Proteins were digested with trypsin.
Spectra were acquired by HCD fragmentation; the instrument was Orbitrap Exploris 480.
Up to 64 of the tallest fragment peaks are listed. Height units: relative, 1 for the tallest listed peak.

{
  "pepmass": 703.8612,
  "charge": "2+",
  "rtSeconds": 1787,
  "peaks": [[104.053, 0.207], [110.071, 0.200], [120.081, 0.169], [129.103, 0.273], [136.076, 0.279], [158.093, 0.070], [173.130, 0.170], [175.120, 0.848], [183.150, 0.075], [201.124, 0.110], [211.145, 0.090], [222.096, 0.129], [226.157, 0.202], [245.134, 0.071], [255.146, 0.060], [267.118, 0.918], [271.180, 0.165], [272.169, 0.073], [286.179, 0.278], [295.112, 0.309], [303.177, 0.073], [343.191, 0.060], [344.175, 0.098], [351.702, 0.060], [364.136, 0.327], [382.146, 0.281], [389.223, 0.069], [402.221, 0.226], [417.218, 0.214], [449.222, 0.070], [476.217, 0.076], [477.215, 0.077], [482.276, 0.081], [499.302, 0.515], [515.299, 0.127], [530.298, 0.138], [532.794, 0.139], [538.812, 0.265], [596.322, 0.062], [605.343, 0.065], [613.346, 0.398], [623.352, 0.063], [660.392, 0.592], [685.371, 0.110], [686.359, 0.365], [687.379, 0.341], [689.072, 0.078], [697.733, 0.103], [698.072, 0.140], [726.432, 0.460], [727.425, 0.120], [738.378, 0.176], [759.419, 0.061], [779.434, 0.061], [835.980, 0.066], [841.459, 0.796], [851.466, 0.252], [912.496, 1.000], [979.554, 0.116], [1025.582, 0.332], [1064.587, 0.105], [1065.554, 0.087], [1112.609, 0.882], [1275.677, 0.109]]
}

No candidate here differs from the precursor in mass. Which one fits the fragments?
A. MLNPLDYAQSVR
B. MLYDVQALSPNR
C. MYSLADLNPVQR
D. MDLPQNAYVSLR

C, MYSLADLNPVQR. Ion types: b and y; matched: 3 for A, 3 for B, 12 for C and 2 for D.

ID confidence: firm
Fragment annotation: y_1+ +R (175.120); y_2+ +Q (303.177); y_4+ +PV (499.302); y_5+ +N (613.346); y_6+ +L (726.432); y_7+ +D (841.459); y_8+ +A (912.496); y_9+ +L (1025.582); y_10+ +S (1112.609); y_11+ +Y (1275.677); b_2+ +MY (295.112); b_3+ +S (382.146); y_1-NH3+ (158.093); y_4-NH3+ (482.276); y_5-NH3+ (596.322); b_3-H2O+ (364.136); b_4-H2O+ (477.215); a_2+ (267.118); internal SL-CO (173.130); internal SL (201.124); Imm-M (104.053); Imm-Y (136.076)